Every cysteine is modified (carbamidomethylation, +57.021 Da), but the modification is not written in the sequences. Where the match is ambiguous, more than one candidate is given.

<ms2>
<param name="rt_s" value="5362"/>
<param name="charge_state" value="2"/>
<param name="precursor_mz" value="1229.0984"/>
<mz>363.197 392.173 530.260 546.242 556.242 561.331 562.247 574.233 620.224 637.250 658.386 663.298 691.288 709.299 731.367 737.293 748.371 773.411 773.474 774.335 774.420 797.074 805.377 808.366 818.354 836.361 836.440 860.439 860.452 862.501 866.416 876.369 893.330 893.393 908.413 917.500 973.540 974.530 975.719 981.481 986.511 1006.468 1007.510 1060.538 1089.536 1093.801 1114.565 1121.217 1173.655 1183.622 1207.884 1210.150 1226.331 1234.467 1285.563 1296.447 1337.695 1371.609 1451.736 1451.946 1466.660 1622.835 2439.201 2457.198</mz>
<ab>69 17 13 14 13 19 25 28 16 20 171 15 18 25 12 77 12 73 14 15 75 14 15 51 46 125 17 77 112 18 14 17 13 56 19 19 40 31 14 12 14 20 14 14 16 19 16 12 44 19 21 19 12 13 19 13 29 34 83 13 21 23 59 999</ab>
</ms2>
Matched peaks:
- precursor, 2457.20
- y6, 658.39
- b7, 836.36
- y8, 860.45
- y13, 1451.74
- b6, 737.29
- y7, 773.41
- y3, 363.20
- b8, 893.39
- a7, 808.37
- b7-H2O, 818.35
- y11, 1173.66
- y9, 973.54
- b12, 1371.61
- b5, 574.23
- a6, 709.30
- b13-H2O, 1466.66
- b9, 1006.47
- y5, 561.33
- a5, 546.24
Peptide: TEVDEYVGIDYSLLSDPVVTSR
Estimated probability: 99%
Chemical formula: C108H169N25O40
Intensity explained: 70%
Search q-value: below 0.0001
Protein match: Phospholipid transfer protein (PLTP, A0A673X800)
Observed mass: 2456.182 Da
Residues whose order the peaks leave open: T1-E5, D10-Y11, T20-R22

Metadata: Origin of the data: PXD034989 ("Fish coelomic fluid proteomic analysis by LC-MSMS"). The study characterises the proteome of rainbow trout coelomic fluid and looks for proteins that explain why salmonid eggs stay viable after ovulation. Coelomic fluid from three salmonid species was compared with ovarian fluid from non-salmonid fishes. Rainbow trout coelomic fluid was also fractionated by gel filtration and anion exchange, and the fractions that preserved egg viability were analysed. Protease used: trypsin. Acquisition instrument: timsTOF Pro.